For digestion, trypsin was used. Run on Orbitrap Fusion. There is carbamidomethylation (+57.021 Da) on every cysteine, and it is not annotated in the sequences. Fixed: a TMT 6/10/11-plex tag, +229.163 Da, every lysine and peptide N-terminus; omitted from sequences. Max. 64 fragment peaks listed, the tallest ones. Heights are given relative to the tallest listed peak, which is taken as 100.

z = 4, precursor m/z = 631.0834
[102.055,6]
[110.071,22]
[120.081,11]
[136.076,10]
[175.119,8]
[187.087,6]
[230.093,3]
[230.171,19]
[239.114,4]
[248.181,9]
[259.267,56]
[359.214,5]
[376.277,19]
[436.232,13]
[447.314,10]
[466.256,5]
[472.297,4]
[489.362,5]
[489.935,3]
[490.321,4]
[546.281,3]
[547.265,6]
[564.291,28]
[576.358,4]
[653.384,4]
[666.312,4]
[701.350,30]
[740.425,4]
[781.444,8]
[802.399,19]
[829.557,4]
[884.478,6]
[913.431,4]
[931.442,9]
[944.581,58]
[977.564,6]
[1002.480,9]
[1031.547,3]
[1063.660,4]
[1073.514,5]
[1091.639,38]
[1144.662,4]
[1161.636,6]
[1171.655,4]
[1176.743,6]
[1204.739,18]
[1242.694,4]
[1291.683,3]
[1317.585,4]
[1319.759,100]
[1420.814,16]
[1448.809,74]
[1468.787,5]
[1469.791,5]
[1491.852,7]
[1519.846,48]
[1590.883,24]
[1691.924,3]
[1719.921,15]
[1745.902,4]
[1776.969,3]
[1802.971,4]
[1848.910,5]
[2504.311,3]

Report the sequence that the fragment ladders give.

Precursor at m/z 631.0834 and 4+, hence neutral mass 2520.304 Da.

y-ion ladder, read starting at the C-terminus, from H2O plus a proton (19.018):
y1 175.119: +156.101 = R
y3 436.232: +261.113 = a gap, perhaps F + N
y4 564.291: +128.059 = Q
y5 701.350: +137.059 = H
y6 802.399: +101.049 = T
y7 931.442: +129.043 = E
y8 1002.480: +71.038 = A
y9 1073.514: +71.034 = A
y11 1317.585: +244.071 = a gap, perhaps D + E, or M(+15.99) + P
Spacing between the final y ion and MH+: 1203.73 = a gap that this step does not resolve

b series | from N-terminus | start H+ (1.007):
b1 359.214: +358.207 = E with the terminal +229.16
b2 472.297: +113.083 = L/I
b3 829.557: +357.260 = K(+229.16)
b4 944.581: +115.024 = D
b6 1204.739: +260.158 = a gap, perhaps F + L/I
b7 1319.759: +115.020 = D
b8 1448.809: +129.050 = E
b9 1519.846: +71.037 = A
b10 1590.883: +71.037 = A
b11 1719.921: +129.038 = E

Sequence with mass gaps: ELKD<260.158>DEAAETHQ<261.113>R. L stands for leucine or isoleucine, which have the same mass.

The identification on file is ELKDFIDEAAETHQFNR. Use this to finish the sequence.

- FI: calculated 260.152, observed 260.158
- FN: calculated 261.111, observed 261.113
Its calculated mass is 2520.301 Da, and the precursor gives 2520.304.

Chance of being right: 99%
Marked peaks: 102.055 immonium E, 110.071 immonium H, 120.081 immonium F, 175.119 y(1), 230.171 intact tag, 239.114 internal-TH, 359.214 b(1), 436.232 y(3), 472.297 b(2), 546.281 y(4)-H2O, 547.265 y(4)-NH3, 564.291 y(4), 701.350 y(5), 802.399 y(6), 829.557 b(3), 913.431 y(7)-H2O, 931.442 y(7), 944.581 b(4), 1002.480 y(8), 1073.514 y(9), 1176.743 a(6), 1204.739 b(6), 1317.585 y(11), 1319.759 b(7), 1420.814 a(8), 1448.809 b(8), 1491.852 a(9), 1519.846 b(9), 1590.883 b(10), 1691.924 a(11), 1719.921 b(11), 1802.971 b(12)-H2O